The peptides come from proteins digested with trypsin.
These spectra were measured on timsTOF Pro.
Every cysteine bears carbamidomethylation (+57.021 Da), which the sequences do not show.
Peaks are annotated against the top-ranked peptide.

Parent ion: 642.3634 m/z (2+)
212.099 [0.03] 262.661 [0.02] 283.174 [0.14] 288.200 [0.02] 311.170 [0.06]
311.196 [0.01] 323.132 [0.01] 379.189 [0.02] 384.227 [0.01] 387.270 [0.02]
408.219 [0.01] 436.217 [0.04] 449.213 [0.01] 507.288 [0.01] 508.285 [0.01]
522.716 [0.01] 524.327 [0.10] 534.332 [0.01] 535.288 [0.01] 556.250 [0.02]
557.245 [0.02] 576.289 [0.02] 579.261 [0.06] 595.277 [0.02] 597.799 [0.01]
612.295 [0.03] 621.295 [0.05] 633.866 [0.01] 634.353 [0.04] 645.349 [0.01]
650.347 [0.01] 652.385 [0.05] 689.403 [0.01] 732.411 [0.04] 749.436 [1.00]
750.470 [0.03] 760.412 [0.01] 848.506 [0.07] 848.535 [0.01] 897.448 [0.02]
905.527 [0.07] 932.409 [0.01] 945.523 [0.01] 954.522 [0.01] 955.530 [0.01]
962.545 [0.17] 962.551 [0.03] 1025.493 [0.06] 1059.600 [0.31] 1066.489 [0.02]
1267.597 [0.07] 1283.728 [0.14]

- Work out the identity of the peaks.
  y6 at 749.436, y10 at 1059.600, y4 at 524.327, y7 at 848.506, y8 at 905.527, internal PGGV at 311.170, y5 at 652.385, y6-NH3 at 732.411, b5 at 436.217, y9 at 962.551, b9 at 897.448, y3 at 387.270, y2 at 288.200, a6 at 507.288, y9-NH3 at 945.523, b6 at 535.288, a5 at 408.219

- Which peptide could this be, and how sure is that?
  (pyro)-QIPGGVPQHVLR
Confidence: high

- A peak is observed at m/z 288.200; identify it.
  You are looking at y2 at m/z 288.200, which corresponds to the last 2 residues (LR), charge 1+.

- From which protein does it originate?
  Immunoglobulin lambda-1 light chain-like (LOC116059620, A0A8C9YS26, Sander lucioperca), residues 55 to 66 (not unique: other genes encoding it, 1).

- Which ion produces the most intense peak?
  The annotation at m/z 749.436 is y6, which stands for the last 6 residues (PQHVLR), charge 1+.